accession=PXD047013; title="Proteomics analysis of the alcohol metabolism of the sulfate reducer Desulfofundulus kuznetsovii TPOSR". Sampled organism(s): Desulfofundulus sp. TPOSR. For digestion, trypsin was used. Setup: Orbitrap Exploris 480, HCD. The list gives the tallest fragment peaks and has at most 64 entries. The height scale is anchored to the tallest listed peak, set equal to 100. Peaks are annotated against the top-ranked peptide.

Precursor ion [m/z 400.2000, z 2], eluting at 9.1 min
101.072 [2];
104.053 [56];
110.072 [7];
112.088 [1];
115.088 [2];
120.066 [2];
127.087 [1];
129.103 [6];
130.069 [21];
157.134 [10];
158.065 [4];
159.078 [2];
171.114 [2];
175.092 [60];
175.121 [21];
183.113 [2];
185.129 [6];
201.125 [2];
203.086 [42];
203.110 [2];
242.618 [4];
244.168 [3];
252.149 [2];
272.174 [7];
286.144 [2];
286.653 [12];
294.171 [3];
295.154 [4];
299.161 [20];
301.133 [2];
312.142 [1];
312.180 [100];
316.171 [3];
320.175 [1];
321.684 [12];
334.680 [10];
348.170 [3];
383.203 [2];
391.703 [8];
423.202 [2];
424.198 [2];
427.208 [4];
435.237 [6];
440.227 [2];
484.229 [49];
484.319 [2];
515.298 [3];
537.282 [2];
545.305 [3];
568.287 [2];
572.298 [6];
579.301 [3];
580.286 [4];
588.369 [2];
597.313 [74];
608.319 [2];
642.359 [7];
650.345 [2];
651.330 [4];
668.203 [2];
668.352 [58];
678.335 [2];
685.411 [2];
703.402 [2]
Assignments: y1 = 175.12; y2 = 312.18; y3 = 427.21; y4 = 484.23; y4 2+ = 242.62; y5 = 597.31; y5 2+ = 299.16; y6 = 668.35; y6 2+ = 334.68; b2 = 203.09; b3 = 316.17; y2-H2O = 294.17; y2-NH3 = 295.15; y5-H2O = 579.30; y5-NH3 = 580.29; y6-H2O = 650.35; y6-NH3 = 651.33; a2 = 175.09; AL-CO internal = 157.13; LG internal = 171.11; AL internal = 185.13; LGD internal = 286.14; LGDH internal = 423.20; M immonium = 104.05; H immonium = 110.07; R-NH3 immonium = 112.09
Best hit: MALGDHR
Confidence: very high, 99%
Lower-ranked matches: none in contention
Modifications: none; Molecular formula: C32H54N12O10S; Precursor error: +6.0 ppm; Bonds covered: 6 of 6